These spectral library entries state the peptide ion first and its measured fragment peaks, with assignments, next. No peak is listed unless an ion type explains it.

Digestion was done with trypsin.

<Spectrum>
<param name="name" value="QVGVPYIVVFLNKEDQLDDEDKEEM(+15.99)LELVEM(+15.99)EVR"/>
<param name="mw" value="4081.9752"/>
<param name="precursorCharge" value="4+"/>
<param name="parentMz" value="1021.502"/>
<masses>120.081 175.118 200.139 210.123 211.107 228.134 267.145 268.128 274.186 285.155 346.211 356.229 366.213 367.194 374.206 384.223 473.275 550.265 572.342 615.308 679.306 714.375 719.412 739.413 778.374 801.901 827.463 833.901 838.473 891.462 937.546 955.936 956.501 1016.992 1017.246 1017.496 1070.963 1076.499 1109.526 1109.859 1133.586 1200.586 1216.613 1233.928 1280.618 1402.635 1434.639 1532.712 1564.708 1614.241 1614.756</masses>
<heights>13.9 18.0 100.0 20.3 20.9 51.7 25.1 13.4 23.6 63.2 13.0 28.4 70.0 20.9 77.0 50.7 52.6 17.5 35.9 15.4 31.9 9.1 18.2 11.6 32.9 8.8 14.8 11.8 12.4 34.0 10.7 11.4 8.8 11.0 65.4 78.6 13.4 10.0 9.3 26.8 15.5 9.0 13.5 24.7 13.6 9.8 12.8 10.6 13.4 8.5 20.2</heights>
<label>"imm(F)" "y1+" "a2+" "b2-H2O+" "b2-NH3+" "b2+" "b3-H2O+" "b3-NH3+" "y2+" "b3+" "int. VVF" "a4+" "b4-H2O+" "b4-NH3+" "int. PYI" "b4+" "int. VPYI" "y4+" "int. PYIVV" "y5-CH4SO+" "y5+" "y6-CH4SO+" "int. PYIVVF" "b7-H2O+" "y6+" "y13-CH4SO++" "y7-CH4SO+" "y13++" "b8-H2O+" "y7+" "b9-H2O+" "y15++" "y8-CH4SO+" "prec-H2O++++" "prec-NH3++++" "prec-NH3++++ iso1" "y17++" "y26+++" "y27+++" "y27+++ iso1" "y9+" "b21-NH3++" "y10-CH4SO+" "y30+++" "y10+" "y23-CH4SO++" "y23++" "y25-CH4SO++" "y25++" "y26++" "y26++ iso1"</label>
</Spectrum>
P(correct): 99%

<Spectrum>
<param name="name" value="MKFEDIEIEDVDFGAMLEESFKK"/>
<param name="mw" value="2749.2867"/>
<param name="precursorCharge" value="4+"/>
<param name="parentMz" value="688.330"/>
<masses>102.055 104.053 120.081 129.066 129.102 130.086 147.112 187.107 201.123 215.102 215.139 217.081 225.123 227.066 229.118 235.107 243.134 245.077 260.142 263.102 275.207 276.133 277.118 320.124 330.129 358.160 391.160 392.144 459.171 505.229 509.307 520.239 536.251 541.778 570.291 638.348 643.825 651.279 701.336 749.380 750.874 751.373 764.366 767.390 808.387 863.901 872.908 873.408 875.395 880.476 893.404 984.962 1006.486 1011.516 1082.553 1139.574 1286.641 1401.670</masses>
<heights>35.0 6.8 84.7 7.7 68.8 5.5 26.7 44.3 27.3 32.5 61.2 4.8 5.4 20.4 6.3 29.1 35.5 36.8 8.5 14.5 24.3 6.5 20.2 17.1 31.0 31.2 9.4 22.5 14.6 9.3 25.0 5.0 19.9 7.3 25.0 28.1 41.9 43.6 48.4 6.1 17.1 21.6 35.1 49.0 39.0 22.4 41.0 47.8 9.3 43.4 77.9 6.0 18.4 65.1 28.3 100.0 30.9 43.8</heights>
<label>"imm(E)" "imm(M)" "imm(F)" "int. GA" "y1-H2O+" "y1-NH3+" "y1+" "int. DV-CO" "int. DI-CO" "int. DV" "int. IE-CO" "int. ES" "int. IE-H2O" "int. ED-H2O" "int. DI" "int. SF" "int. IE" "int. ED" "b2+" "int. DF" "y2+" "int. FGA" "int. FE" "int. DFG" "int. DVD" "int. EDI" "int. DFGA" "int. FED" "int. EDVD" "int. FEDI" "y4+" "int. KFED" "b4+" "y9++" "y10++" "y5+" "y11++" "b5+" "y12++" "y6-H2O+" "y13++" "y13++ iso1" "b6+" "y6+" "y14++" "y15-H2O++" "y15++" "y15++ iso1" "b7-H2O+" "y7+" "b7+" "y17-H2O++" "b8+" "y8+" "y9+" "y10+" "y11+" "y12+"</label>
</Spectrum>
P(correct): 99%